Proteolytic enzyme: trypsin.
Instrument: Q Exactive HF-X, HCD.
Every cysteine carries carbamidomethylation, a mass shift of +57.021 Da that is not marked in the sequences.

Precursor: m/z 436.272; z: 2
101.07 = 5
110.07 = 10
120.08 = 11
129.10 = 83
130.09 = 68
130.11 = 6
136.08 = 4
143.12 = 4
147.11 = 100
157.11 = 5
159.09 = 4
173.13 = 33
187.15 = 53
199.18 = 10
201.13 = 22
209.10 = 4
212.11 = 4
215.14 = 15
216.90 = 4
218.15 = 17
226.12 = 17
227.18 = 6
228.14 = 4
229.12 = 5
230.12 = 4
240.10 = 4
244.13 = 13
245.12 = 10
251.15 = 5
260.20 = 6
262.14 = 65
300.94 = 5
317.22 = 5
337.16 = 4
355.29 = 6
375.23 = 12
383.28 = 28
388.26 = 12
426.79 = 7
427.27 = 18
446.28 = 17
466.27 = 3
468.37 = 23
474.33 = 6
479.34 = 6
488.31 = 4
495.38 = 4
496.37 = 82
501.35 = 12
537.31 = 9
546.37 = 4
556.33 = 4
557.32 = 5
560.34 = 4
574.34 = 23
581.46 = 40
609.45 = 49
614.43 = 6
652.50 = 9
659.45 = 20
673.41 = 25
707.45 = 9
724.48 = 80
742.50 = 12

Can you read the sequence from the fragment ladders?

Precursor m/z = 436.272, charge = 2+, neutral mass = 870.529 Da.

The y series goes from the C-terminus, and its starting value is water plus a proton (19.018):
y1 147.11: +128.09 = K
y2 218.15: +71.04 = A
y3 317.22: +99.07 = V
y4 388.26: +71.04 = A
y5 501.35: +113.09 = L/I
y6 614.43: +113.08 = L/I
Gap from the last y ion to MH+: 257.11 = a gap (could be A + W, or E + Q, in either order)

From these steps alone: {257.11}LLAVAK. I and L are not distinguished.

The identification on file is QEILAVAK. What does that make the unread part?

- QE: calculated 257.101, observed 257.11
Peptide mass: 870.517 Da (calculated).

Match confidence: 0.99
Explained peaks:
- 101.07: a1
- 129.10: y1-H2O
- 130.09: y1-NH3
- 147.11: y1
- 201.13: y2-NH3
- 218.15: y2
- 230.12: a2
- 240.10: b2-H2O
- 317.22: y3
- 388.26: y4
- 427.27: precursor-H2O++
- 466.27: b4-H2O
- 501.35: y5
- 537.31: b5-H2O
- 614.43: y6